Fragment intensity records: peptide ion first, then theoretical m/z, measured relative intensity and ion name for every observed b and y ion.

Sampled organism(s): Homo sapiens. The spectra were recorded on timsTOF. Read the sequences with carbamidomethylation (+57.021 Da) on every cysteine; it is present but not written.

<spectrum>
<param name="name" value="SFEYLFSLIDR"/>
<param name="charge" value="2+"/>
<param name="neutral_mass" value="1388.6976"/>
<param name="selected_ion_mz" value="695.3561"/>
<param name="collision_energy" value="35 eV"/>
<mz>235.11 364.15 403.23 516.31 527.21 603.35 640.30 750.41 787.37 863.50 874.40 987.48 1026.56 1155.60</mz>
<intensity>16 60 58 23 18 65 22 93 29 68 13 18 100 30</intensity>
<ann>"b2" "b3" "y3" "y4" "b4" "y5" "b5" "y6" "b6" "y7" "b7" "b8" "y8" "y9"</ann>
</spectrum>

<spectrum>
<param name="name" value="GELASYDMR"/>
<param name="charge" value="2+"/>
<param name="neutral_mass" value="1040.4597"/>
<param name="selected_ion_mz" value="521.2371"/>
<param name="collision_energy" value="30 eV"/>
<mz>300.16 306.16 421.19 584.25 671.28 742.32 855.40</mz>
<intensity>27 61 18 27 100 68 26</intensity>
<ann>"b3" "y2" "y3" "y4" "y5" "y6" "y7"</ann>
</spectrum>

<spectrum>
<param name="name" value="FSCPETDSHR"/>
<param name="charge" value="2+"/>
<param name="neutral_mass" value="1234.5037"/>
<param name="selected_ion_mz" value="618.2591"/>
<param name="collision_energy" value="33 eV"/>
<mz>235.11 312.18 395.14 399.21 492.19 514.24 615.28 744.33 837.31 841.38 1001.41 1061.40 1088.44</mz>
<intensity>10 9 12 16 11 11 22 5 5 100 4 6 9</intensity>
<ann>"b2" "y2" "b3" "y3" "b4" "y4" "y5" "y6" "b7" "y7" "y8" "b9" "y9"</ann>
</spectrum>

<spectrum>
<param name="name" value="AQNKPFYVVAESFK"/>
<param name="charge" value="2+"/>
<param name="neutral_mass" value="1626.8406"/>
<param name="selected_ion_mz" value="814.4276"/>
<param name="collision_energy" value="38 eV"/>
<mz>200.10 314.15 381.21 442.24 510.26 539.29 581.29 680.36 686.36 779.43 849.43 942.49 1089.56 1118.60 1186.61 1247.64 1314.71 1334.67 1428.75</mz>
<intensity>100 54 72 84 66 40 38 22 26 23 28 17 26 25 50 34 62 25 24</intensity>
<ann>"b2" "b3" "y3" "b4" "y4" "b5" "y5" "y6" "b6" "y7" "b7" "y8" "y9" "b10" "y10" "b11" "y11" "b12" "y12"</ann>
</spectrum>

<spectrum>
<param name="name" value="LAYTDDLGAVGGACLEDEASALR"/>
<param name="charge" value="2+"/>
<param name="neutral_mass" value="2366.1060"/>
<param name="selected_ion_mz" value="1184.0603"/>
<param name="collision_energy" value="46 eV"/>
<mz>348.19 359.24 446.27 646.35 679.29 761.38 792.38 849.40 890.42 920.44 1003.51 1019.50 1076.53 1163.54 1204.58 1348.62 1364.62 1447.68</mz>
<intensity>68 50 40 63 100 43 51 55 72 70 27 46 88 38 57 47 49 34</intensity>
<ann>"b3" "y3" "y4" "y6" "b6" "y7" "b7" "b8" "y8" "b9" "y9" "b10" "b11" "y10" "b13" "y13" "b14" "y14"</ann>
</spectrum>